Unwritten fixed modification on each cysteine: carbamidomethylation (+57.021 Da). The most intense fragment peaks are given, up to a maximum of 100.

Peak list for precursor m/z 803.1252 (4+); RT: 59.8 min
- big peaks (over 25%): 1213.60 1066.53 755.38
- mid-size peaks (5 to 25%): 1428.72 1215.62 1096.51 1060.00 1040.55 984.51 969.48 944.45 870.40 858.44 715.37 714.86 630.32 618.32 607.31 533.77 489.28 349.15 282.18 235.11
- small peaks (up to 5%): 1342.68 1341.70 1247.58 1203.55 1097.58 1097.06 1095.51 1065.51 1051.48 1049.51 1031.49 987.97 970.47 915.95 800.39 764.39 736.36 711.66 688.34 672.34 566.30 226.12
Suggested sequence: YANPLASSSEAGSSGN(+0.98)GMVSKFPVDHEINSR (confidence 0.98)
Mods: deamidation on N16
Elemental formula: C135H209N39O50S
Monoisotopic mass: 3208.4731 Da
Matched intensity: 83%
Bond coverage: 21 of 30
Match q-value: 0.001
Order not shown by the fragments: Y1-A2, P4-A6, S9-E10, G17-M18, I28-R31
What each peak is:
235.11: b2
282.18: internal PLA
349.15: b3
489.28: y4
533.77: y9++
607.31: y10++
618.32: y5
630.32: b6
714.86: y12++
755.38: y6
764.39: y13++
858.44: y15++
870.40: y7
915.95: y16++
944.45: y17++
969.48: y8
987.97: y18++
1031.49: y19++
1049.51: y9-NH3
1051.48: y20-NH3++
1060.00: y20++
1066.53: y9
1095.51: y21++
1203.55: y23++
1213.60: y10
1341.70: y11
1428.72: y12

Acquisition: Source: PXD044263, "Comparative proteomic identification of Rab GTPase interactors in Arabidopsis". organism=Arabidopsis thaliana. Experimental condition: strain: Col-0; material: roots; treatment: naphthyl acetic acid; dose: 5 µM; time: 3 days after treatment (17 days growth); medium: 0.3x Murashige and Skoog, 1% sucrose, liquid; extract: anti-GFP co-immunoprecipitation of crosslinked microsomes. Digestion of the proteins employed trypsin. Spectrometer: Q Exactive.